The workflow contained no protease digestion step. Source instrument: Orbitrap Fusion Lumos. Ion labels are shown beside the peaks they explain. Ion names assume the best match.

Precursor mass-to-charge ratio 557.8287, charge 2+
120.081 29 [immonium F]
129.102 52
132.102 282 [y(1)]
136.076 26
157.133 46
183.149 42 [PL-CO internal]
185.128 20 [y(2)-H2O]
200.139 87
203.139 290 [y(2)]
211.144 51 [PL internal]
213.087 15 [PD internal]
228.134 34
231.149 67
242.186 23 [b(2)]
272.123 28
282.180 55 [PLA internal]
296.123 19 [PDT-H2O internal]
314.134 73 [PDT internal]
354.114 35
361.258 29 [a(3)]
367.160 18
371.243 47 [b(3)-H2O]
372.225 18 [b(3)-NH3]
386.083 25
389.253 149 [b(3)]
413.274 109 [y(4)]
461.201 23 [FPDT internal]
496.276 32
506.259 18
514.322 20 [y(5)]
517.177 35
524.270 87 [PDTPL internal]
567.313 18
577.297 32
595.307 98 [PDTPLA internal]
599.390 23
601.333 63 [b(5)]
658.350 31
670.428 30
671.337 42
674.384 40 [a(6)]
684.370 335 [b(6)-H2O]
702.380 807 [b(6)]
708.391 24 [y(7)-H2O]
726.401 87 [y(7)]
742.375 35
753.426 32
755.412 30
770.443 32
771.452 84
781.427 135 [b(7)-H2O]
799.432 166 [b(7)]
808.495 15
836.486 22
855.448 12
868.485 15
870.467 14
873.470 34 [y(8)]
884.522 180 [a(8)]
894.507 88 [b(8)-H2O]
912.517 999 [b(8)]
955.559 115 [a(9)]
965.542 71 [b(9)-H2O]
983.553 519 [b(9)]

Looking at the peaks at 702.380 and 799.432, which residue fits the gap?
The distance between the peaks is 97.052, which fits the residue mass of proline (P), 97.053.

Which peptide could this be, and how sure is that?
KLFPDTPLAL
Probability: 99%

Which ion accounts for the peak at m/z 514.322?
You are looking at y(5) at m/z 514.322, which corresponds to the last 5 residues (TPLAL), charge 1+.